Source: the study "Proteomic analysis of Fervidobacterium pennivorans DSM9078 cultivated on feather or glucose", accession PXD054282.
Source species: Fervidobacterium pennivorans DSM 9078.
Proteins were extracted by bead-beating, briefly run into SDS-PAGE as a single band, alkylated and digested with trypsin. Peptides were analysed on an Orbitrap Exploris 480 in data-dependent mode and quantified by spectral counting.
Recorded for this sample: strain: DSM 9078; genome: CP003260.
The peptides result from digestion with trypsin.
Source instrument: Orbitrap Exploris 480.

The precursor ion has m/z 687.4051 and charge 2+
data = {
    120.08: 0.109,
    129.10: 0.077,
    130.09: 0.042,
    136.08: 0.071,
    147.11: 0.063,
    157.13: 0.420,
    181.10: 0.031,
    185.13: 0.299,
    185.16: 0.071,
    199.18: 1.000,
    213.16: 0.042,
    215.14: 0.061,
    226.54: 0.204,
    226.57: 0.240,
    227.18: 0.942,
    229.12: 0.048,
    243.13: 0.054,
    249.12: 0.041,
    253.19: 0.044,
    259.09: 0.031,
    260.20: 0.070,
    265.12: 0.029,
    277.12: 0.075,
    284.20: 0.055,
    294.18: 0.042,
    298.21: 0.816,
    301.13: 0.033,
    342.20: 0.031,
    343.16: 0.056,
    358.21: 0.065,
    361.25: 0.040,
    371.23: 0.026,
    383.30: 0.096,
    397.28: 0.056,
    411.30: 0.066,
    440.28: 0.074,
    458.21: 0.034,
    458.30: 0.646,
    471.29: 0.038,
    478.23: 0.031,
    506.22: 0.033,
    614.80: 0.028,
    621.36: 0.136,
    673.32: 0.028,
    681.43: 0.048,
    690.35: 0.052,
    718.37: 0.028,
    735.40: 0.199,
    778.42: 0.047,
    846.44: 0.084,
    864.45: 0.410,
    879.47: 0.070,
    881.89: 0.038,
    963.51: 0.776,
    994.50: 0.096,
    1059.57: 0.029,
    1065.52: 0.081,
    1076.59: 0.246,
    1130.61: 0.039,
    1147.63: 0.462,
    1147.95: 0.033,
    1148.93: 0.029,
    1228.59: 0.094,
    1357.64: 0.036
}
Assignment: LLAIVENYPTLK (confident)
Precursor error: -0.7 ppm
Share of listed intensity explained: 80%
Bond coverage: 10 of 11
Source protein: LemA family protein (Ferpe_1970, H9UES5)
Organism: Fervidobacterium pennivorans
Neutral mass: 1372.796 Da
Order not fixed by the main ion series: none
Explained peaks:
- 129.10: y1-H2O
- 130.09: y1-NH3
- 136.08: imm. Y
- 147.11: y1
- 157.13: internal-LA-CO
- 185.13: internal-LA
- 185.16: internal-IV-CO
- 199.18: a2
- 213.16: internal-IV
- 215.14: internal-TL
- 227.18: b2
- 229.12: internal-VE
- 260.20: y2
- 284.20: internal-AIV
- 298.21: b3
- 342.20: internal-IVE
- 343.16: internal-VEN
- 361.25: y3
- 383.30: a4
- 397.28: internal-LAIV
- 411.30: b4
- 440.28: y4-H2O
- 458.30: y4
- 506.22: internal-VENY
- 621.36: y5
- 735.40: y6
- 846.44: y7-H2O
- 864.45: y7
- 963.51: y8
- 1059.57: y9-NH3
- 1076.59: y9
- 1130.61: y10-NH3
- 1147.63: y10